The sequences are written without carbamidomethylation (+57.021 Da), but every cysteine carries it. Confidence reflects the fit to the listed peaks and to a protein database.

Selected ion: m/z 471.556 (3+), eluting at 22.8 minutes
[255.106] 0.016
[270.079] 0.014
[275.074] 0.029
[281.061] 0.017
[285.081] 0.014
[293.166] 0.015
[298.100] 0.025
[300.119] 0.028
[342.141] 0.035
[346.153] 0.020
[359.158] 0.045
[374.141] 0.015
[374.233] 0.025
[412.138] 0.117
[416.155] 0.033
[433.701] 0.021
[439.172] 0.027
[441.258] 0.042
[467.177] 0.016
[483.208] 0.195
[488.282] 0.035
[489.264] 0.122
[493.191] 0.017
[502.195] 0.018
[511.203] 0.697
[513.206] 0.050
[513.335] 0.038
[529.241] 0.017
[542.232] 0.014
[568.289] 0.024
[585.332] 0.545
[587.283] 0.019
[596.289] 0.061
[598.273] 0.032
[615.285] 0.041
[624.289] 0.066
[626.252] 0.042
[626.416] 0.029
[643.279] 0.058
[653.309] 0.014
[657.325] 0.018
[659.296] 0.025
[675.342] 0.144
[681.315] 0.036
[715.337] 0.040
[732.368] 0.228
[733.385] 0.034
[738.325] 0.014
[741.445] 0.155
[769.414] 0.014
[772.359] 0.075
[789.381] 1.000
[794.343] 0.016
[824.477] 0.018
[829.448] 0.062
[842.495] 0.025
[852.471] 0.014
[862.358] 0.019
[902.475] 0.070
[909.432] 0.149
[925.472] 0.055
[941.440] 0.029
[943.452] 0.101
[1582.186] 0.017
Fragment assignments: 374.23 = y3, 489.26 = y4, 675.34 = y5, 732.37 = y6, 789.38 = y7, 902.48 = y8, 298.10 = b2, 412.14 = b4, 511.20 = b5, 624.29 = b6, 681.32 = b7, 738.33 = b8, 657.33 = y5-H2O, 715.34 = y6-NH3, 772.36 = y7-NH3, 493.19 = b5-H2O, 483.21 = a5, 416.16 = internal-WDN, 529.24 = internal-WDNL
Peptide call: HCGGVIGGWDNLK (prob. 0.99)
Calculated mass: 1411.6667 Da
Intensity explained: 58%
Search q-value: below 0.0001
Protein: NADH dehydrogenase [ubiquinone] flavoprotein 1, mitochondrial (PDIGIT_LOCUS3753, A0A9W4XJF3)
Residues: 326-338
Measured neutral mass: 1411.646 Da

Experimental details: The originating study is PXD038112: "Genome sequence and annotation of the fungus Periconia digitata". Species sampled: Periconia digitata. The sample: strain: Y3 (CNCM I-4278); material: mycelium. Peptides were generated by digestion with trypsin. Analysis was carried out on timsTOF Pro.